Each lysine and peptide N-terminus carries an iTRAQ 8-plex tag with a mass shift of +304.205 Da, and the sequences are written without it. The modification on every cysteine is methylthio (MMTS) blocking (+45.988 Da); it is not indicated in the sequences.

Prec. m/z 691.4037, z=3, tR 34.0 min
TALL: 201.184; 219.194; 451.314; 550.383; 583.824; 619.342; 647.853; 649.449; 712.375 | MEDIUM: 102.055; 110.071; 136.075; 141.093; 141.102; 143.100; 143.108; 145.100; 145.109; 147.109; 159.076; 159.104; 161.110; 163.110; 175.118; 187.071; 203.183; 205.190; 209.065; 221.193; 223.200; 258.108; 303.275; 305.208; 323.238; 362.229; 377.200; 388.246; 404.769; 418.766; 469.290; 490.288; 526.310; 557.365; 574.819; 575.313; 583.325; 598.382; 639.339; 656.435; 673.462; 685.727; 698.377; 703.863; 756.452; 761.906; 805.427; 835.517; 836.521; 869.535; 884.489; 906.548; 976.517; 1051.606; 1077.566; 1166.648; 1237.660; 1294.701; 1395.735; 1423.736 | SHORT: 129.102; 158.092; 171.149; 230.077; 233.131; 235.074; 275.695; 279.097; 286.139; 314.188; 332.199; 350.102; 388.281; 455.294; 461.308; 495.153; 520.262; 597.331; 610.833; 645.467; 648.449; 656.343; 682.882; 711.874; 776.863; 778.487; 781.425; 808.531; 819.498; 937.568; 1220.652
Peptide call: RLVYTNDAGEVVK (very strong)
Modified residues: only the fixed ones | Elemental formula: C78[13C]14H154N24[15N]2O27 | Bond coverage: 11 of 12 | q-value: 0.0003 | Residues the ladder does not order: L2-V3
Interpreted peaks: 102.06: imm. E, 136.08: imm. Y, 159.08: DA-CO internal, 187.07: DA internal, 230.08: ND internal, 258.11: AGE internal, 275.70: y2 2+, 286.14: GEV internal, 305.21: intact tag, 418.77: b4 2+, 451.31: y1, 461.31: b1, 469.29: b5 2+, 526.31: b6 2+, 550.38: y2, 557.37: b2-NH3, 574.82: b7-H2O 2+, 575.31: b7-NH3 2+, 583.82: b7 2+, 610.83: b8-NH3 2+, 619.34: b8 2+, 639.34: b9-NH3 2+, 645.47: a3, 647.85: b9 2+, 649.45: y3, 656.44: b3-NH3, 673.46: b3, 685.73: p-NH3 3+, 703.86: b10-NH3 2+, 712.38: b10 2+, 761.91: b11 2+, 778.49: y4, 808.53: a4, 819.50: b4-NH3, 835.52: y5, 836.52: b4, 906.55: y6, 937.57: b5, 1051.61: b6, 1166.65: b7, 1220.65: b8-NH3, 1237.66: b8, 1294.70: b9, 1395.74: a10, 1423.74: b10

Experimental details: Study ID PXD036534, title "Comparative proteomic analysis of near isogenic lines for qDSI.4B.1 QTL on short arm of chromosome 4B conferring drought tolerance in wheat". Sample organism: Triticum aestivum. Recorded for this sample: strain: near-isogenic line pair qDSI.4B.1-8; material: flag leaf; time: 7 days after anthesis; fraction: 8. Proteins were subjected to digestion with trypsin. Acquisition was done on Q Exactive HF.